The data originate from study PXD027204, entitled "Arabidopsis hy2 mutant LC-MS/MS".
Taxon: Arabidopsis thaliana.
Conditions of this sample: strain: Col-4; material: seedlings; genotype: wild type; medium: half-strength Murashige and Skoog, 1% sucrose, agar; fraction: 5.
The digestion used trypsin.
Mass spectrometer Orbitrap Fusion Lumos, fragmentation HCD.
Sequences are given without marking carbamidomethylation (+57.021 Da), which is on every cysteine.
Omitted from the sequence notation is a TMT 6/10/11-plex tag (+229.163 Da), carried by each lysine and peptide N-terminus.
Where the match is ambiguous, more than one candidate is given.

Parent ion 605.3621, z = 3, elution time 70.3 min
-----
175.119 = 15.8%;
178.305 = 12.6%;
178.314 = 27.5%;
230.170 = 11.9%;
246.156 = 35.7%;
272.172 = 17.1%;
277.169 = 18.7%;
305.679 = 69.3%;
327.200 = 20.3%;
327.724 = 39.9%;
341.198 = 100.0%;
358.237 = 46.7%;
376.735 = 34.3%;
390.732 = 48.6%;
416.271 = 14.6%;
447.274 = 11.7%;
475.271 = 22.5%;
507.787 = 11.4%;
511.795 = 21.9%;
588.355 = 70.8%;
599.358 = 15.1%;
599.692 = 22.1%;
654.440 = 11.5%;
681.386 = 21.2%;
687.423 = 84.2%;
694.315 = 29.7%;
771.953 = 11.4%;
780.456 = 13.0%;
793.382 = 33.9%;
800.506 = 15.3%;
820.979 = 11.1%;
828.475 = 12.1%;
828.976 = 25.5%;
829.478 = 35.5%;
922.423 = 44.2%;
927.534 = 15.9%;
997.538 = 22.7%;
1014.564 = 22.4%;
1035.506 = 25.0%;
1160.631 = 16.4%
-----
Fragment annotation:
175.119  y1
230.170  whole tag
272.172  y2
327.724  y5++
447.274  a3
475.271  b3
507.787  y9++
588.355  b4
599.358  prec-H2O+++
599.692  prec-NH3+++
654.440  y5
687.423  b5
771.953  b13++
800.506  b6
927.534  y8
997.538  y9-NH3
1014.564  y9
1160.631  b10
Putative IDs:
1) ASSIVISGTDIIRPR, 99%
Elemental formula: C76[13C]4H141N22[15N]O24; Intensity explained: 38%; Stretches of unproven order: A1-S3, G8-D10, I11-R13
Further peaks fit a co-eluting peptide: SVHGAVIEVFEGDAR, charge 3, m/z 605.66; its peaks: y2 246.156, b2 416.271, b5 681.386, y6 694.315, b6 780.456, y7 793.382, y8 922.423, y9 1035.506